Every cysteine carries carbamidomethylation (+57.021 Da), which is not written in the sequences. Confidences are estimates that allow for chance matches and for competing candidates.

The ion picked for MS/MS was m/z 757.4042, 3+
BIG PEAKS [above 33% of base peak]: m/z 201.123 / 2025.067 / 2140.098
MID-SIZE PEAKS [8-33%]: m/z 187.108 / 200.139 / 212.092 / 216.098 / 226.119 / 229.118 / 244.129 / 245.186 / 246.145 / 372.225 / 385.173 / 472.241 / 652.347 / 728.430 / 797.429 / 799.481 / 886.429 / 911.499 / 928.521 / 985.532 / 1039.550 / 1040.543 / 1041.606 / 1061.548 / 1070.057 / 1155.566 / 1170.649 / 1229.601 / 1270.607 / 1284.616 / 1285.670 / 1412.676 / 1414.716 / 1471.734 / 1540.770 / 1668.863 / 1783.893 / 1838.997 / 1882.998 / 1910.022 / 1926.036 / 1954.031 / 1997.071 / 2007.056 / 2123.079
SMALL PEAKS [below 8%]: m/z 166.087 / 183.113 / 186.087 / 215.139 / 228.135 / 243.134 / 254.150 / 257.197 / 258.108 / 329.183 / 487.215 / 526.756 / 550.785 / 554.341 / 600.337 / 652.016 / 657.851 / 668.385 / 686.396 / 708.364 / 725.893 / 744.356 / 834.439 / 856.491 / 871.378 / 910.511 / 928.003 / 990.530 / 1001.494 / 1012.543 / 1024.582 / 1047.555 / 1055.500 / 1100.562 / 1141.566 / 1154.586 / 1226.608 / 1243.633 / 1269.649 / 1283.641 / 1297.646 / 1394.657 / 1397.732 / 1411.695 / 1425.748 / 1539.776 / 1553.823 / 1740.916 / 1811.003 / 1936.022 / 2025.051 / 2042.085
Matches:
  DLKDKKQEDELEIRAAAANL (prob. 0.99)
Modifications: none
Formula: C96H164N28O35
Intensity explained: 48%
Cleavages seen: 16 of 19
Neutral mass: 2269.191 Da
Residues the ladder does not order: D1-L2, K3-D4
Ions assigned: 2025.067 -> b18, 201.123 -> a2, 472.241 -> b4, 229.118 -> b2, 928.521 -> y9, 1070.057 -> b19^2+, 1882.998 -> b16, 1954.031 -> b17, 911.499 -> y9-NH3, 246.145 -> y2, 799.481 -> y8, 2007.056 -> b18-H2O, 372.225 -> KDK internal, 985.532 -> b8, 1997.071 -> a18, 1041.606 -> y10, 244.129 -> KD internal, 1414.716 -> y13, 1471.734 -> b12, 1061.548 -> b19-NH3^2+, 1170.649 -> y11, 1285.670 -> y12, 728.430 -> b6, 1926.036 -> a17, 1229.601 -> b10, 1012.543 -> y18-H2O^2+, 1936.022 -> b17-H2O, 686.396 -> y7, 600.337 -> b5, 258.108 -> QE internal, 1024.582 -> y10-NH3, 550.785 -> b9^2+, 1740.916 -> b14, 1100.562 -> b9, 856.491 -> b7, 215.139 -> EL-CO internal, 910.511 -> y9-H2O, 228.135 -> y2-H2O, 2042.085 -> y18, 257.197 -> KK internal, 243.134 -> EL internal, 186.087 -> AN internal

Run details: The origin of the sample is Caenorhabditis elegans. Experimental condition: strain: syp-4::ha(ie29); gfp::cosa-1(meIs8); genotype: HA-tagged SYP-4, GFP-tagged COSA-1; material: meiotic nuclei from germline; time: young adult (48 hours after L1); medium: peptone-enriched nematode growth medium with E. coli OP50; treatment: bait: anti-HA antibody (SYP-4::HA); extract: anti-HA immunoprecipitation, in-gel digestion. Digested with chymotrypsin.